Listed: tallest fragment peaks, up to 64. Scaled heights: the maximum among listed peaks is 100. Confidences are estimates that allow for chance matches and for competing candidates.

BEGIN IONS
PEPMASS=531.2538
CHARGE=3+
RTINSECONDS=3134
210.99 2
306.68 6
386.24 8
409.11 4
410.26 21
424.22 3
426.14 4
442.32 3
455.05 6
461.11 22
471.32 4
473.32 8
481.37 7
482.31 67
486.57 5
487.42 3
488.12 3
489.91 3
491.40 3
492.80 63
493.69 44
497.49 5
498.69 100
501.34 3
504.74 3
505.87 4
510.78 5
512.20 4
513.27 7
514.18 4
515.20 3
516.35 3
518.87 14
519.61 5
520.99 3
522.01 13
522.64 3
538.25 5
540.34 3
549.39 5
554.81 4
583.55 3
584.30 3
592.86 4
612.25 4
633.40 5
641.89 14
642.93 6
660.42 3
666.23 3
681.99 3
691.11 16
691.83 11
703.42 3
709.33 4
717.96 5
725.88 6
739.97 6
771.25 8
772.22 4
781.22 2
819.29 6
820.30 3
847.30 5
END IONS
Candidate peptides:
- LPVSSS(ph)TSNLHVDR (50%)
- LPVSSSTS(ph)NLHVDR (30%)
- LPVSSST(ph)SNLHVDR (10%)
- LPVSS(ph)STSNLHVDR (5%)
Protein's organism: Mus musculus
Measured neutral mass: 1590.740 Da
Ion assignments, assuming the first: 461.11 y13-H3PO4^3 or y12^3, 498.69 precursor-H3PO4^3, 641.89 y11^2, 660.42 b13-H3PO4^2, 691.11 y13-H3PO4^2 or y12^2

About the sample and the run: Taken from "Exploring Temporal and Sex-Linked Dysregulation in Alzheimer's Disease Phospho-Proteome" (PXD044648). Organism(s): Mus musculus. Conditions of this sample: material: hippocampus; time: 9 months of age; extract: TiO2-enriched phosphopeptides. The proteins had been digested by trypsin. Instrument used: LTQ Orbitrap Elite. Fragmentation used: CID. Fragment masses are of low resolution, good to about 0.5 m/z.